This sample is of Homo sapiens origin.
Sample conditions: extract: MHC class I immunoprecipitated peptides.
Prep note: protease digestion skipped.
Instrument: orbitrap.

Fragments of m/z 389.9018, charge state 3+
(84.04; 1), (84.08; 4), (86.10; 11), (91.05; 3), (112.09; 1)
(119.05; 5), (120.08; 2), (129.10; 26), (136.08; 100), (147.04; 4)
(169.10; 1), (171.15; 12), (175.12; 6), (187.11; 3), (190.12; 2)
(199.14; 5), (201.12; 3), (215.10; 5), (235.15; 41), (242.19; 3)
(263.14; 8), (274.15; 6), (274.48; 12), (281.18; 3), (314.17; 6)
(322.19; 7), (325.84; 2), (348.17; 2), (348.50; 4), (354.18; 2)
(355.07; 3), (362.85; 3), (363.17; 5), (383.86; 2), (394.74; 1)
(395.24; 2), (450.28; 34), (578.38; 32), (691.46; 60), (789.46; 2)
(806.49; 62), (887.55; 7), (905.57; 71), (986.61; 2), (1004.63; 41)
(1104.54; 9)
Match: YVVDLKKFR
ID confidence: 99%
Molecular formula: C56H90N14O13; Calculated monoisotopic mass: 1166.6812 Da; Bonds covered: 8 of 8
Annotated peaks:
(84.04; 1) "unassigned", (84.08; 4) "immonium K-NH3", (86.10; 11) "immonium L/I", (91.05; 3) "unassigned", (112.09; 1) "immonium R-NH3"
(119.05; 5) "unassigned", (120.08; 2) "immonium F", (129.10; 26) "unassigned", (136.08; 100) "immonium Y", (147.04; 4) "unassigned"
(169.10; 1) "unassigned", (171.15; 12) "internal VV-CO", (175.12; 6) "y1", (187.11; 3) "internal VD-CO", (190.12; 2) "unassigned"
(199.14; 5) "internal VV", (201.12; 3) "unassigned", (215.10; 5) "internal VD", (235.15; 41) "a2", (242.19; 3) "internal LK"
(263.14; 8) "b2", (274.15; 6) "unassigned", (274.48; 12) "unassigned", (281.18; 3) "y4-NH3^2", (314.17; 6) "internal VVD"
(322.19; 7) "y2", (325.84; 2) "unassigned", (348.17; 2) "unassigned", (348.50; 4) "unassigned", (354.18; 2) "unassigned"
(355.07; 3) "unassigned", (362.85; 3) "unassigned", (363.17; 5) "unassigned", (383.86; 2) "unassigned", (394.74; 1) "y6-H2O^2"
(395.24; 2) "y6-NH3^2", (450.28; 34) "y3", (578.38; 32) "y4", (691.46; 60) "y5", (789.46; 2) "y6-NH3"
(806.49; 62) "y6", (887.55; 7) "y7-H2O", (905.57; 71) "y7", (986.61; 2) "unassigned", (1004.63; 41) "y8"
(1104.54; 9) "unassigned"